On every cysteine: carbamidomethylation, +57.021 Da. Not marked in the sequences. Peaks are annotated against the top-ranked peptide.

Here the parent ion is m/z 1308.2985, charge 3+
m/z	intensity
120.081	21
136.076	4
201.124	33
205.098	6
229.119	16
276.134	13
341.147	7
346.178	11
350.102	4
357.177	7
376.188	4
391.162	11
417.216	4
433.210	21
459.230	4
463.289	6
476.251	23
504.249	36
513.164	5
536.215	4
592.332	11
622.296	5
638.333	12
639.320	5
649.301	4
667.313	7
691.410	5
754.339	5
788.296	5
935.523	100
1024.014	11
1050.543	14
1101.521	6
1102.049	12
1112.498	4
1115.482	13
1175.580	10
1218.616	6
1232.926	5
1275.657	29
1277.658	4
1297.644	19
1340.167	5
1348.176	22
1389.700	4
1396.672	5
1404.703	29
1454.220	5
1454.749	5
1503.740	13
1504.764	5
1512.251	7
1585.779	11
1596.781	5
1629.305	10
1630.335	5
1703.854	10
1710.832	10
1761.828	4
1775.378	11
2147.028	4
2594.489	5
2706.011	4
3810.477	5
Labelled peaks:
mz,ion
463.289,y4
592.332,y5 +E
691.410,y6 +V
935.523,y8 +PF
1050.543,y9 +D
1275.657,y11 +PQ
638.333,y11^2
1389.700,y12 +N
1503.740,y13 +N
1703.854,y15 +SL
1218.616,y22^2
1297.644,y24^2 +GT
1348.176,y25^2 +T
1404.703,y26^2 +I
1454.220,y27^2 +V
229.119,b2 +DI
376.188,b3 +F
433.210,b4 +G
504.249,b5 +A
667.313,b6 +Y
754.339,b7 +S
1115.482,b10 +M[+15.9949]DV
649.301,b6-H2O
201.124,a2
476.251,a5
205.098,internal-FG
276.134,internal-FGA
341.147,internal-PQD
350.102,internal-SM[+15.9949]D
513.164,internal-YSM[+15.9949]D
120.081,imm(F)
136.076,imm(Y)
Peptide call: DIFGAYSM[+15.9949]DVITGTSFGVNIDSLNNPQDPFVESTKK
Probability: 99%
Modified residues: oxidation on M8 | Chemical formula: C173H264N42O60S | Precursor mass error: +3.0 ppm | Intensity explained: 71% | Species: Homo sapiens

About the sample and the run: The sample comes from Homo sapiens. The proteins were cleaved with trypsin. Fragmentation was carried out by HCD.